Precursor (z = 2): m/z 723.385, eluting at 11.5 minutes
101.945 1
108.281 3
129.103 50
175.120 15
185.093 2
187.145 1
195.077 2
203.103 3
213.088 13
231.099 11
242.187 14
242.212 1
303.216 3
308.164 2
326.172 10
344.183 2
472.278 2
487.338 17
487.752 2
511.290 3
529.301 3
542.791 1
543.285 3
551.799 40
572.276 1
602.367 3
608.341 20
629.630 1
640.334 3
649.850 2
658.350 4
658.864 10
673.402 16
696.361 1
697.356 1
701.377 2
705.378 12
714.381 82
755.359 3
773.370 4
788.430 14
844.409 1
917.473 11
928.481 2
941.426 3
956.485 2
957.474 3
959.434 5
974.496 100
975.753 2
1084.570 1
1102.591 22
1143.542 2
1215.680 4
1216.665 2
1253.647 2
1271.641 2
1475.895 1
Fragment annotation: 175.120 is y_1 +R | 303.216 is y_2 +K | 487.338 is y_4 +AI | 602.367 is y_5 +D | 673.402 is y_6 +A | 788.430 is y_7 +D | 917.473 is y_8 +E | 974.496 is y_9 +G | 487.752 is y_9^2 | 1102.591 is y_10 +K | 551.799 is y_10^2 | 1215.680 is y_11 +L | 608.341 is y_11^2 | 658.864 is y_12^2 +T | 231.099 is b_2 +ET | 344.183 is b_3 +L | 472.278 is b_4 +K | 529.301 is b_5 +G | 658.350 is b_6 +E | 773.370 is b_7 +D | 844.409 is b_8 +A | 959.434 is b_9 +D | 956.485 is y_9-H2O | 957.474 is y_9-NH3 | 1084.570 is y_10-H2O | 542.791 is y_10-H2O^2 | 543.285 is y_10-NH3^2 | 213.088 is b_2-H2O | 326.172 is b_3-H2O | 511.290 is b_5-H2O | 640.334 is b_6-H2O | 755.359 is b_7-H2O | 941.426 is b_9-H2O | 1253.647 is b_12-H2O | 203.103 is a_2 | 714.381 is precursor-H2O^2 | 242.187 is internal-LK
Best hit: ETLKGEDADAIKR (high, 99%)
Modified residues: none
Chemical formula: C60H104N18O23
Theoretical neutral mass: 1444.7522 Da
Matched intensity: 83%
Bond coverage: 11 of 12
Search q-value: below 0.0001
From protein: Chaperone protein DnaK (dnaK, A0A4P6HJ80)
Order not shown by the fragments: A10-I11

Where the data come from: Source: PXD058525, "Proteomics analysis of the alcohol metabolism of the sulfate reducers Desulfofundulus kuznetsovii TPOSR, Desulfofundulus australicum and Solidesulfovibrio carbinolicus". Sample conditions: material: cells; genotype: wild type; treatment: electron donor: methanol; dose: 20 mM; medium: sulfate basal medium with cobalt and vitamin B12; time: mid-exponential phase. The protease used was trypsin. Fragmentation by HCD; spectra measured on Orbitrap Exploris 480.